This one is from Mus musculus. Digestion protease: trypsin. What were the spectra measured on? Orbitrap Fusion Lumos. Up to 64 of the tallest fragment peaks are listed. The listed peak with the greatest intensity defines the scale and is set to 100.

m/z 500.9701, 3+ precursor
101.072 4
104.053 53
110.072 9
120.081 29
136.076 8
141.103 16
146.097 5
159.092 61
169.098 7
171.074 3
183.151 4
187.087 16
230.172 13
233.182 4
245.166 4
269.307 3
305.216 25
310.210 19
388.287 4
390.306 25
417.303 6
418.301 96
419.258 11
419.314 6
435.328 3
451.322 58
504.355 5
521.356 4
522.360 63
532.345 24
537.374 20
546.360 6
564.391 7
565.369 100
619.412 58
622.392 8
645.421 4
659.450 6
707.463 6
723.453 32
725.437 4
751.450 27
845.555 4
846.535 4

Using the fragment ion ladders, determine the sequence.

Precursor (3+) at m/z 500.9701: neutral mass 1499.888 Da.

y fragments, read from the C-terminus, starting with one water and one proton (19.018):
y1 451.322: +432.304 = K(+304.21)
y2 522.360: +71.038 = A
y3 619.412: +97.052 = P
Delta (MH+ - last y): 881.48 = an open gap

b series, read from the N-terminus, starting from a proton (1.007):
b1 418.301: +417.294 = L/I with the terminal +304.21
b2 565.369: +147.068 = F
b3 751.450: +186.081 = W

b 751.450 plus y 619.412 differs from the neutral mass plus two protons by 131.04 = M

Assigned peptide [TMTpro]-LFWMPAK[TMTpro], theoretical mass 1499.882 Da. The steps do not tell L from I, so the letters chosen there are not shown by the ladders.

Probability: 0.98
Assignments:
b2: 565.369
b1: 418.301
y2: 522.360
immonium W: 159.092
y3: 619.412
y1: 451.322
immonium M: 104.053
a3: 723.453
immonium F: 120.081
b3: 751.450
whole tag: 305.216
a1: 390.306
a2: 537.374
y3(2+): 310.210
int. PA-CO: 141.103
int. PA: 169.098